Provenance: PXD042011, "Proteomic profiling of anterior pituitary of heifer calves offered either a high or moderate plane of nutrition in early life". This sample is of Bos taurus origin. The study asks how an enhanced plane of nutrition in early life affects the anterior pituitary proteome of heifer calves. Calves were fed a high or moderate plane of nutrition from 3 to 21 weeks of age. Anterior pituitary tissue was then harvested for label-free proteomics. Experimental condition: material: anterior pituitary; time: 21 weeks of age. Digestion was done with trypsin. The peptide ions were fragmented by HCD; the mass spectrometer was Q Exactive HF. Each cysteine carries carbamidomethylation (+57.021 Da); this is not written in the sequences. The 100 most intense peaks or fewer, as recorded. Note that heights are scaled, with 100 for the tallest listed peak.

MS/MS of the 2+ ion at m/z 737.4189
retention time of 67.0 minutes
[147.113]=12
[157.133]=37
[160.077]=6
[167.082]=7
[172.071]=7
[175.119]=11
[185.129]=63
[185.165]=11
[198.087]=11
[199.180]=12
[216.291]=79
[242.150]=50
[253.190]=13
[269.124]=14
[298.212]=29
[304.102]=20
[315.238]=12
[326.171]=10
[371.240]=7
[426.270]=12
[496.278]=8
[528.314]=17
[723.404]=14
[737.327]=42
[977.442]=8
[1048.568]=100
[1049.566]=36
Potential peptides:
#1 ALIQPEVLNVYSK (prob. 0.99)
Mods: none; Molecular formula: C68H112N16O20; Explained intensity: 57%; From protein: Protein PML (PML, A0A3Q1M8R6); Taxon: Bos taurus
Annotated peaks: 147.113 -> y1, 157.133 -> a2, 185.129 -> b2, 242.150 -> int(IQ), 298.212 -> b3, 326.171 -> int(PEV), 426.270 -> b4, 496.278 -> y4, 723.404 -> y6, 1048.568 -> y9, 1049.566 -> y9 iso1